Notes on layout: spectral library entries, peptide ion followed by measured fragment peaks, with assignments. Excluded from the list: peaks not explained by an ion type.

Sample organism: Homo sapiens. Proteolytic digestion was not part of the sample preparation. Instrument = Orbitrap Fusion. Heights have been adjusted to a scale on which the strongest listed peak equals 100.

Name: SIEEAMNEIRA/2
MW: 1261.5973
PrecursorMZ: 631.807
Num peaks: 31
173.128 30 a2
201.124 10 b2
231.097 2 EE-CO internal
241.082 2 EE-H2O internal
244.093 2 NE internal
246.091 1 MN internal
246.156 7 y2
259.093 3 EE internal
312.119 2 EEA-H2O internal
330.130 2 EEA internal
330.166 4 b3
359.240 8 y3
459.208 3 b4
488.284 3 y4
512.235 1 b5-H2O
530.247 3 b5
585.297 1 y5-NH3
602.327 13 y5
623.295 3 p-NH3^2
661.286 2 b6
733.365 20 y6
804.403 25 y7
904.372 2 b8
915.435 2 y8-H2O
933.444 23 y8
1017.454 6 b9
1044.477 5 y9-H2O
1045.467 2 y9-NH3
1062.486 50 y9
1173.558 27 b10
1262.606 100 p
Estimated probability: 99%

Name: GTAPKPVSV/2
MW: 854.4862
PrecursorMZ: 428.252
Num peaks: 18
74.060 12 immonium T
84.081 18 immonium K-NH3
118.086 22 y1
131.082 13 a2
141.066 22 b2-H2O
159.076 22 b2
205.118 24 y2
212.103 39 b3-H2O
313.697 13 y6^2
349.214 10 y7^2
401.240 21 y4
419.244 21 p-H2O^2
422.278 10 PKPV internal
509.306 14 PKPVS internal
626.387 100 y6
633.377 11 b7-H2O
697.424 30 y7
738.409 15 b8
Estimated probability: 99%

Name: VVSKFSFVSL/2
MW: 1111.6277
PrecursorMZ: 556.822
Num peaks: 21
84.081 6 immonium K-NH3
86.097 25 immonium L/I
120.081 14 immonium F
132.102 13 y1
171.149 18 a2
199.144 14 b2
201.123 2 y2-H2O
216.134 5 SK internal
219.134 34 y2
447.759 2 b8^2
482.269 2 b9-H2O^2
648.371 4 b6
777.427 4 b7-H2O
795.437 14 b7
876.495 3 b8-H2O
894.506 44 b8
914.496 47 y8
963.529 3 b9-H2O
981.538 24 b9
1013.564 2 y9
1112.633 100 p
Estimated probability: 99%